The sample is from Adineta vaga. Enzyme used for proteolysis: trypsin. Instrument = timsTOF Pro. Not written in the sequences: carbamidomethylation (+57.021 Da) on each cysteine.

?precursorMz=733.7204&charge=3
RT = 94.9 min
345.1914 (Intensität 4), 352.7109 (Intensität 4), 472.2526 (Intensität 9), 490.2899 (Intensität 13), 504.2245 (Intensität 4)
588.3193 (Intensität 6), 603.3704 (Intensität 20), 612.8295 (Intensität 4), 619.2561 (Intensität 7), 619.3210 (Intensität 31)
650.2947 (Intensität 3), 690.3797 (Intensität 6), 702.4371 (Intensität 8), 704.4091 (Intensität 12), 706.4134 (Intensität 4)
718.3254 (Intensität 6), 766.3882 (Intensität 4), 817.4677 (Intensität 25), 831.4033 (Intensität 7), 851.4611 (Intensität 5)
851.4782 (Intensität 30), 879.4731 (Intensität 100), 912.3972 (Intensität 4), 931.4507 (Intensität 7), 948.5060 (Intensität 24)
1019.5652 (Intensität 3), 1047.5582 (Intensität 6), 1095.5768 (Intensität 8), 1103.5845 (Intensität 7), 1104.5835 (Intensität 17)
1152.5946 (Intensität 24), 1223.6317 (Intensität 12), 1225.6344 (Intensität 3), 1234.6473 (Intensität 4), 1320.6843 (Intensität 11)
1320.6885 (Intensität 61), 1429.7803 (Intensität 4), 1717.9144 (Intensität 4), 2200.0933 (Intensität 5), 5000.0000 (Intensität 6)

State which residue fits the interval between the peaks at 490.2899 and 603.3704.
Spacing 113.0805 -> leucine or isoleucine (L/I), residue mass 113.0841.

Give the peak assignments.
m/z 472.2526: b4+
m/z 490.2899: y4+
m/z 504.2245: PAGFM internal
m/z 603.3704: y5+
m/z 619.2561: PAGFMD internal
m/z 619.3210: b5+
m/z 702.4371: y6+
m/z 817.4677: y7+
m/z 851.4782: a7+
m/z 879.4731: b7+
m/z 948.5060: y8+
m/z 1019.5652: a9+
m/z 1047.5582: b9+
m/z 1095.5768: y9+
m/z 1104.5835: b10+
m/z 1152.5946: y10+
m/z 1223.6317: y11+
m/z 1320.6885: y12+

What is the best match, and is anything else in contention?
VRTDFLFPAGFMDVITIEK (confidence 98%)

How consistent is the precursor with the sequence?
A theoretical m/z of 733.7221 puts the error at -2.4 ppm.